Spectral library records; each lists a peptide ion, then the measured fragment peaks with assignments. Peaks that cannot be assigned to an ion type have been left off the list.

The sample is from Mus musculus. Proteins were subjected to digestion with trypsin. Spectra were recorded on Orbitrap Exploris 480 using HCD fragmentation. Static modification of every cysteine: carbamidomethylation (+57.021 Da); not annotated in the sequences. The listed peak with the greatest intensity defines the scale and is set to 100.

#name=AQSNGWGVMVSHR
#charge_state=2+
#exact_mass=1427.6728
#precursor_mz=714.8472
|m/z|Rel. Int.|Ion|
|---|---|---|
|110.071|40.4|imm(H)|
|159.092|19.8|imm(W)|
|175.119|74.6|y(1)|
|183.076|29.7|b(2)-NH3|
|200.103|46.1|b(2)|
|399.211|35.1|y(3)|
|498.282|22.5|y(4)|
|629.319|49.2|y(5)|
|728.387|20.2|y(6)|
|785.407|100.0|y(7)|
|971.487|25.6|y(8)|
|1028.511|34.4|y(9)|
|1142.549|20.6|y(10)|
|1229.583|56.4|y(11)|
Assignment confidence: almost certain, 99%

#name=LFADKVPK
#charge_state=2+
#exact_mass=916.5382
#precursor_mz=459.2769
|m/z|Rel. Int.|Ion|
|---|---|---|
|120.081|100.0|imm(F)|
|129.102|37.4|y(1)-H2O|
|130.086|5.6|y(1)-NH3|
|147.113|13.4|y(1)|
|226.155|9.8|y(2)-H2O|
|227.138|1.3|y(2)-NH3|
|233.165|23.3|a(2)|
|244.165|48.9|y(2)|
|261.159|8.8|b(2)|
|315.165|10.1|internal ADK|
|329.203|1.7|y(6)(2+)|
|332.195|2.1|b(3)|
|334.138|7.3|internal FAD|
|343.196|3.5|internal DKV|
|402.734|6.8|y(7)(2+)|
|414.235|28.0|internal ADKV|
|447.223|4.1|b(4)|
|462.234|13.0|internal FADK|
|471.328|5.5|y(4)|
|575.317|3.6|b(5)|
|586.355|6.0|y(5)|
|646.393|2.3|a(6)|
|656.378|5.3|b(6)-H2O|
|657.392|21.8|y(6)|
|674.384|11.6|b(6)|
|804.460|15.7|y(7)|
|917.548|5.3|p|
Assignment confidence: almost certain, 99%

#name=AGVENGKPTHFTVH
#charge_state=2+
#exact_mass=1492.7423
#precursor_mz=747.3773
|m/z|Rel. Int.|Ion|
|---|---|---|
|110.071|40.9|imm(H)|
|129.066|2.9|b(2)|
|129.102|24.4|internal GV-CO|
|156.076|100.0|y(1)|
|157.097|3.3|internal GV|
|186.123|6.8|internal GK|
|226.082|2.9|internal EN-H2O|
|228.134|14.3|b(3)|
|229.116|3.5|internal VE|
|239.113|2.9|internal TH|
|244.093|3.0|internal EN|
|255.144|17.1|y(2)|
|300.167|3.9|internal NGK|
|301.114|6.1|internal ENG|
|336.167|4.2|internal PTH|
|356.196|8.9|y(3)|
|357.180|8.9|b(4)|
|454.189|3.7|b(5)-NH3|
|471.219|3.1|b(5)|
|503.262|9.4|y(4)|
|511.212|4.6|b(6)-NH3|
|528.239|3.0|b(6)|
|569.294|4.1|y(10)(2+)|
|569.787|4.0|b(11)(2+)|
|584.281|8.1|internal PTHFT|
|611.305|8.7|b(12)-H2O(2+)|
|620.309|3.8|b(12)(2+)|
|624.806|3.1|y(11)-H2O(2+)|
|633.815|3.7|y(11)(2+)|
|639.313|5.3|b(7)-NH3|
|640.318|8.5|y(5)|
|656.339|4.2|b(7)|
|738.857|6.6|p-NH3(2+)|
|741.360|3.0|y(6)|
|820.409|6.4|y(7)-H2O|
|838.419|42.0|y(7)|
|966.510|4.2|y(8)|
|991.489|5.6|b(10)|
|1023.538|8.9|y(9)|
|1120.555|3.6|b(11)-H2O|
|1137.574|10.4|y(10)|
|1221.592|4.0|b(12)-H2O|
|1239.610|6.8|b(12)|
|1249.607|3.3|y(11)-NH3|
|1266.626|5.5|y(11)|
|1310.682|5.3|a(13)|
|1320.671|4.3|b(13)-H2O|
|1321.654|4.6|b(13)-NH3|
|1338.678|12.8|b(13)|
Assignment confidence: almost certain, 99%